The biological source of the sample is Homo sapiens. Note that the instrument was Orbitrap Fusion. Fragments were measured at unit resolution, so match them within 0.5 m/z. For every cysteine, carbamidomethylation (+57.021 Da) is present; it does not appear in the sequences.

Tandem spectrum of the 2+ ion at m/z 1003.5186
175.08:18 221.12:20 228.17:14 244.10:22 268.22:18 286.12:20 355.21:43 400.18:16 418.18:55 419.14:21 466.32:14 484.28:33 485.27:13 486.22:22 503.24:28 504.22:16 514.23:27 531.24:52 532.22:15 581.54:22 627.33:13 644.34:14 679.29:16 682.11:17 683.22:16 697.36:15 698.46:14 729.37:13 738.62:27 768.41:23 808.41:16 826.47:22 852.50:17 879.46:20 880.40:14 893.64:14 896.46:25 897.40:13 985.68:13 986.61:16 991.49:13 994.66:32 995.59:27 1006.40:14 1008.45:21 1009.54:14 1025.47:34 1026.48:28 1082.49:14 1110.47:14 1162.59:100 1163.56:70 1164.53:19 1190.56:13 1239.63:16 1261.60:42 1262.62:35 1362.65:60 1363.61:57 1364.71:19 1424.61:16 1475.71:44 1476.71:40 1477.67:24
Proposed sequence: SSENILTVHEQANVESLK[+8.0142] - 99%
Modifications: a heavy SILAC label on K18; Chemical formula: C78[13C]6H140N22[15N]2O32; Calculated mass: 2005.0207 Da; Cleavages seen: 13 of 17; Protein: Deoxynucleotidyltransferase terminal-interacting protein 2 (DNTTIP2, Q5QJE6); Protein positions: 273-290; Residues the ladder does not order: E3-N4, N13-V14, L17-K18
Ions assigned:
175.08 18 b2
221.12 20 unassigned
228.17 14 unassigned
244.10 22 unassigned
268.22 18 y2
286.12 20 b3-H2O
355.21 43 y3
400.18 16 b4-H2O
418.18 55 b4
419.14 21 b4 iso1
466.32 14 y4-H2O
484.28 33 y4
485.27 13 y4 iso1
486.22 22 unassigned
503.24 28 a5
504.22 16 unassigned
514.23 27 b5-NH3
531.24 52 b5
532.22 15 b5 iso1
581.54 22 unassigned
627.33 13 b6-NH3
644.34 14 b6
679.29 16 y6-H2O
682.11 17 y12++
683.22 16 unassigned
697.36 15 y6
698.46 14 unassigned
729.37 13 unassigned
738.62 27 y13++
768.41 23 y7
808.41 16 unassigned
826.47 22 b8-H2O or b15++
852.50 17 unassigned
879.46 20 y8-NH3
880.40 14 y8-NH3 iso1
893.64 14 unassigned
896.46 25 y8
897.40 13 y8 iso1
985.68 13 unassigned
986.61 16 unassigned
991.49 13 unassigned
994.66 32 precursor-H2O++
995.59 27 unassigned
1006.40 14 unassigned
1008.45 21 y9-NH3
1009.54 14 y9-NH3 iso1
1025.47 34 y9
1026.48 28 y9 iso1
1082.49 14 a10
1110.47 14 b10
1162.59 100 y10
1163.56 70 y10 iso1
1164.53 19 unassigned
1190.56 13 unassigned
1239.63 16 unassigned
1261.60 42 y11
1262.62 35 y11 iso1
1362.65 60 y12
1363.61 57 y12 iso1
1364.71 19 unassigned
1424.61 16 unassigned
1475.71 44 y13
1476.71 40 y13 iso1
1477.67 24 unassigned